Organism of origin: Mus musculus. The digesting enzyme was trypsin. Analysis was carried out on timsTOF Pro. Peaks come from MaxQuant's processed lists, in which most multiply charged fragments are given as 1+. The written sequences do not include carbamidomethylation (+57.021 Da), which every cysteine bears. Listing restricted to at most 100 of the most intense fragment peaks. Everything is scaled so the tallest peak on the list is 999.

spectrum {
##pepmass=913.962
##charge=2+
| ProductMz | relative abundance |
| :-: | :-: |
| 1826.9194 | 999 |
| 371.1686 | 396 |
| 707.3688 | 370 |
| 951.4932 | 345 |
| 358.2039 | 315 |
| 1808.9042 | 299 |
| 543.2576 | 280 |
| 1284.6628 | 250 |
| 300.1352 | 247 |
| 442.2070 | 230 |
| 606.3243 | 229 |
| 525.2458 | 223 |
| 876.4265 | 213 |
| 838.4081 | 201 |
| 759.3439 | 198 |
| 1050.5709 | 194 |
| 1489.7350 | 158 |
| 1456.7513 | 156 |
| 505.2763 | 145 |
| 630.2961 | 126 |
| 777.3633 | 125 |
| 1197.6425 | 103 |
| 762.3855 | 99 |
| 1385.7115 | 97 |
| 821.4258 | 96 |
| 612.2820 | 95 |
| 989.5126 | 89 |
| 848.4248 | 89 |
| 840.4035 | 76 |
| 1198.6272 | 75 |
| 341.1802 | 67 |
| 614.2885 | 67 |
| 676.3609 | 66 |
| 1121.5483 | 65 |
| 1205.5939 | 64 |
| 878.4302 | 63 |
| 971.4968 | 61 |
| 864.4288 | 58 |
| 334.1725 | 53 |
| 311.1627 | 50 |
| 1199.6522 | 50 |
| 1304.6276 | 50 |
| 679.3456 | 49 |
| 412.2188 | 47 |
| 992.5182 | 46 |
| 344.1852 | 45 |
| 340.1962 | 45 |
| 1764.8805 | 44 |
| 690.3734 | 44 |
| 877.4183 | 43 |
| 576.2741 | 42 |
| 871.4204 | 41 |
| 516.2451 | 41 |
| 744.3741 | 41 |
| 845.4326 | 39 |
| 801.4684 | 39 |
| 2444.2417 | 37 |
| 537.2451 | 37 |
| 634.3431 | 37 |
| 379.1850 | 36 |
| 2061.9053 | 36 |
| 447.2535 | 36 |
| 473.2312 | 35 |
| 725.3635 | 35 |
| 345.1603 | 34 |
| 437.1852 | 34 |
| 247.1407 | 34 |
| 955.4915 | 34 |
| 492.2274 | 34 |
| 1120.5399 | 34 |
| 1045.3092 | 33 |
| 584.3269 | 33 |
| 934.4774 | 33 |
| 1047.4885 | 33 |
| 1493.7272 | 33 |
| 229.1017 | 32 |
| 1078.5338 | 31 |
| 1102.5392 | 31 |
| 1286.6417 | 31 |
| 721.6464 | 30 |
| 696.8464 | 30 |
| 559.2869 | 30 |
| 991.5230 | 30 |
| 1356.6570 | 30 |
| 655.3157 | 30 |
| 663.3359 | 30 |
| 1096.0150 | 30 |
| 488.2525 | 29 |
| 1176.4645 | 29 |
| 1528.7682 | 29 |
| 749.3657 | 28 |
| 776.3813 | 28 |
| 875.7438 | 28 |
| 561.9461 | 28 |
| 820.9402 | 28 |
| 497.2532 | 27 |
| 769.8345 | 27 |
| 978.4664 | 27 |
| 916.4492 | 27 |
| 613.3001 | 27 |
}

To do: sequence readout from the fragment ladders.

With m/z 913.962 and charge 2+, the precursor has a neutral mass of 1825.909 Da.

y series, read from the C-terminus, beginning at water plus a proton (19.018):
y(n) 358.2039: +339.1861 = an unresolved gap
y(n) 505.2763: +147.0724 = F
y(n) 606.3243: +101.0480 = T
y(n) 707.3688: +101.0445 = T
y(n) 838.4081: +131.0393 = M
y(n) 951.4932: +113.0851 = L/I
y(n) 1050.5709: +99.0777 = V
y(n) 1197.6425: +147.0716 = F
y(n) 1284.6628: +87.0203 = S
y(n) 1385.7115: +101.0487 = T
y(n) 1456.7513: +71.0398 = A
From the end of the y ladder to the whole peptide (MH+): 370.17 = an unresolved gap

Here is the b series, read from the N-terminus and starting from a proton (1.007):
b(n) 300.1352: +299.1279 = an unresolved gap
b(n) 371.1686: +71.0334 = A
b(n) 442.2070: +71.0384 = A
b(n) 543.2576: +101.0506 = T
b(n) 630.2961: +87.0385 = S
b(n) 777.3633: +147.0672 = F
b(n) 876.4265: +99.0632 = V
b(n) 989.5126: +113.0861 = L/I
b(n) 1120.5399: +131.0273 = M

The steps fix [299.1279]AATSFVLMTTF[339.1861], where a mass stands for residues that they leave open. Each L may be isoleucine.

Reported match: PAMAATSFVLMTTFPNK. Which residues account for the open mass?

PAM accounts for the 299.1279 gap (calc. 299.130).
PNK accounts for the 339.1861 gap (calc. 339.191).
Whole peptide: calculated 1825.911 Da, measured 1825.909.

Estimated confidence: very strong
Fragment annotation:
358.20 y3
505.28 y4
606.32 y5
707.37 y6
838.41 y7
951.49 y8
1050.57 y9
1197.64 y10
1284.66 y11
1385.71 y12
1456.75 y13
300.14 b3
371.17 b4
442.21 b5
543.26 b6
630.30 b7
777.36 b8
876.43 b9
989.51 b10
1120.54 b11
340.20 y3-H2O
341.18 y3-NH3
488.25 y4-NH3
934.48 y8-NH3
525.25 b6-H2O
612.28 b7-H2O
759.34 b8-H2O
971.50 b10-H2O
1102.54 b11-H2O
1304.63 b13-H2O
749.37 a8
1826.92 precursor
334.17 SFV internal
345.16 AMAA internal